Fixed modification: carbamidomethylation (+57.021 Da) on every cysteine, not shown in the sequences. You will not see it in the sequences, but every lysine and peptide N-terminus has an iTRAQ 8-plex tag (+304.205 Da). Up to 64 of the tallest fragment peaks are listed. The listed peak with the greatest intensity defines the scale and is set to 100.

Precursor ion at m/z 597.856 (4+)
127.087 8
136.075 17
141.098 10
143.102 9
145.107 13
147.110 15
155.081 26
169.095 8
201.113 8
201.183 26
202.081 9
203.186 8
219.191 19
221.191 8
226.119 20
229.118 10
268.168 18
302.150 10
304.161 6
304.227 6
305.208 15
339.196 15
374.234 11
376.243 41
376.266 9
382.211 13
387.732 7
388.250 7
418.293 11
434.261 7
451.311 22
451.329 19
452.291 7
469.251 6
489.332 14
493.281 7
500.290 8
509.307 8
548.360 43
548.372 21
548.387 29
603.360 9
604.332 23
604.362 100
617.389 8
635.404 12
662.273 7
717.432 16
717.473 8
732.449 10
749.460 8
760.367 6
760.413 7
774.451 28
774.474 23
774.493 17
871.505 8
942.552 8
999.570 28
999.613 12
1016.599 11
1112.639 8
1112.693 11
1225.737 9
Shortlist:
* ALDIGPAGLIFPGINSPK 0.99
Modified residues: only the fixed ones | Calculated mass: 2387.4038 Da | Bonds covered: 14 of 17 | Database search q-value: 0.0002
Fragment annotation:
ion	m/z
y(1)	451.311
y(2)	548.372
y(3)	635.404
y(4)	749.460
y(7)	1016.599
b(1)	376.243
b(2)	489.332
b(3)	604.362
b(4)	717.432
b(5)	774.474
b(6)	871.505
b(7)	942.552
b(8)	999.570
b(10)	1225.737
y(3)-H2O	617.389
y(7)-NH3++	500.290
internal-GPA	226.119
internal-FPG	302.150

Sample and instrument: Origin (species): Arachis hypogaea. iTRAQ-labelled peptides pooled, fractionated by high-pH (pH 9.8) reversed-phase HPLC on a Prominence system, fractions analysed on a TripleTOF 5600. Conditions of this sample: run type: fraction series; material: shell; extract: high-pH reversed-phase peptide fraction; itraq channels: mixed treatment conditions. The digesting enzyme was trypsin. Spectrometer: TripleTOF 5600.